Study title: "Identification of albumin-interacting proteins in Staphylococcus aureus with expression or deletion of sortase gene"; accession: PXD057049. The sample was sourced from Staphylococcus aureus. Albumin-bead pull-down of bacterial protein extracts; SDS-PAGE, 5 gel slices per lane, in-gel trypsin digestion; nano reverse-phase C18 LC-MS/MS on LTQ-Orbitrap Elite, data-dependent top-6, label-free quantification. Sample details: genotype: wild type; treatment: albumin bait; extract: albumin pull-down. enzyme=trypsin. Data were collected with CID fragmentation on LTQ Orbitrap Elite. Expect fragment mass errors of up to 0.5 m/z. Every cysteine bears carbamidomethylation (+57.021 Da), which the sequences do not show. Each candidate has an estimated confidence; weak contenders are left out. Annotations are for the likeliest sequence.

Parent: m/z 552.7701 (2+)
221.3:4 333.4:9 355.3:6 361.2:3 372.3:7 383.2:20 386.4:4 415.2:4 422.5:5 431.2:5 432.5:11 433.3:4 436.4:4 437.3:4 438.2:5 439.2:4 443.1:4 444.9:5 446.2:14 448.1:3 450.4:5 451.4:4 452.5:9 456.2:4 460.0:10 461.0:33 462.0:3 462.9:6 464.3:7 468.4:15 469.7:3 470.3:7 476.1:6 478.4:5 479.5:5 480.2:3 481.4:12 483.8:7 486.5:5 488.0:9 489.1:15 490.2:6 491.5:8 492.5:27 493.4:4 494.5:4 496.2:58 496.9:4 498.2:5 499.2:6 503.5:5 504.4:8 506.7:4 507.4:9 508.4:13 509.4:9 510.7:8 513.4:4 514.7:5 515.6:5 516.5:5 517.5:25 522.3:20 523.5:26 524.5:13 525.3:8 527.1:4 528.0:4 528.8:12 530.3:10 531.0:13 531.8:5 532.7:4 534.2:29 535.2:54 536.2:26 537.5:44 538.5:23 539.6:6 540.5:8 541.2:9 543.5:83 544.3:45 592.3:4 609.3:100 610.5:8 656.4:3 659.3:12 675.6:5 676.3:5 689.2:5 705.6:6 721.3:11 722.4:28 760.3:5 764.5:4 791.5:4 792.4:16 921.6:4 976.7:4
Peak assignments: 446.2 (y4), 609.3 (y5 +Y), 722.4 (y6 +I), 383.2 (b4), 496.2 (b5 +I), 659.3 (b6 +Y), 592.3 (y5-NH3), 543.5 (precursor-H2O²⁺), 610.5 (y5 13C)
Candidate peptides: {"[-17.0265]-QGDVIYNNAK": 0.90}
PTMs: cyclisation to pyroglutamate on the N-terminus
Formula: C48H73N13O17
Error: +0.8 ppm
Explained intensity: 27%
Order not shown by the fragments: Q1-V4, N7-K10